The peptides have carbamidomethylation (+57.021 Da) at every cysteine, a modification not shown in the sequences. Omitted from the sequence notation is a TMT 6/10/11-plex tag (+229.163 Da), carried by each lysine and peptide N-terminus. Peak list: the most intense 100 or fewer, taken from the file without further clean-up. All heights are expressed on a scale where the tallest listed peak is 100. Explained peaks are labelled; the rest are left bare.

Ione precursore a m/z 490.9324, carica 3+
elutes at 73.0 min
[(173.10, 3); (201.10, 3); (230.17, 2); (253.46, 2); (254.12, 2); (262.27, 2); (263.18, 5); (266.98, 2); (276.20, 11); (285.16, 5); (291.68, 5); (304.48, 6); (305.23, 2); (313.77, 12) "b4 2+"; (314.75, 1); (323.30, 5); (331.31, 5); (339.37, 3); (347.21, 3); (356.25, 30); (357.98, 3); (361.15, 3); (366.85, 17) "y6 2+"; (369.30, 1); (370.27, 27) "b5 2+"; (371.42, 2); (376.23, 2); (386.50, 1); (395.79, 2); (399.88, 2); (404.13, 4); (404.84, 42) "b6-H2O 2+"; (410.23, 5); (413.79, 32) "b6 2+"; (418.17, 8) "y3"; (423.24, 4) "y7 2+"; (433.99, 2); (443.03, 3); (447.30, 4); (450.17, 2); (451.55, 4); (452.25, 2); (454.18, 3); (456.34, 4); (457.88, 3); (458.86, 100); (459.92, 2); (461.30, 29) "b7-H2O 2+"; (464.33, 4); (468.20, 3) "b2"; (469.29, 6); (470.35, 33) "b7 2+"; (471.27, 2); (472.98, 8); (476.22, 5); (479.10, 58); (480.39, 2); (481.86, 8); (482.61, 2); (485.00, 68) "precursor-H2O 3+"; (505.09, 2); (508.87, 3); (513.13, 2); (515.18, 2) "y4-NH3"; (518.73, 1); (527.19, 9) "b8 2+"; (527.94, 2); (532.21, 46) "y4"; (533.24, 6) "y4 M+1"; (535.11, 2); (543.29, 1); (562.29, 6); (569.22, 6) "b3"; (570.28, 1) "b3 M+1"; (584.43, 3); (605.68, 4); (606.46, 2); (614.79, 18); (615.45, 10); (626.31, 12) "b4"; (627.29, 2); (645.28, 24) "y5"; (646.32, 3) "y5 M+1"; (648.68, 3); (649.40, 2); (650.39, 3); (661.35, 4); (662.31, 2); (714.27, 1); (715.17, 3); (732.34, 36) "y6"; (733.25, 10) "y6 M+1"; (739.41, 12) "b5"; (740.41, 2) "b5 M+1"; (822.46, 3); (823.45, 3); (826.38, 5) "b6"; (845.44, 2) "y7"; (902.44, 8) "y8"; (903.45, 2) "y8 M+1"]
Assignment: HTTGLSLNNER
Conf.: very strong
Also possible: none
Mass error: -2.4 ppm | Backbone bonds with an ion: 7 of 10 | Protein match: Microsomal triglyceride transfer protein large subunit (Mttp, D4A1W8) | Location: 22-32 | Organism: Rattus norvegicus | Observed mass: 1469.775 Da

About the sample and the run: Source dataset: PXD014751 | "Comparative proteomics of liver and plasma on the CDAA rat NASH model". The sample was taken from Rattus norvegicus. Sample details: strain: Han Wistar (RjHan:WI); time: 12 weeks on diet; diet: CDAA and CSAA animals mixed in one TMT plex. Protease: trypsin. MS instrument: Orbitrap Fusion Lumos | fragmentation: CID. Fragment masses are of low resolution, good to about 0.5 m/z.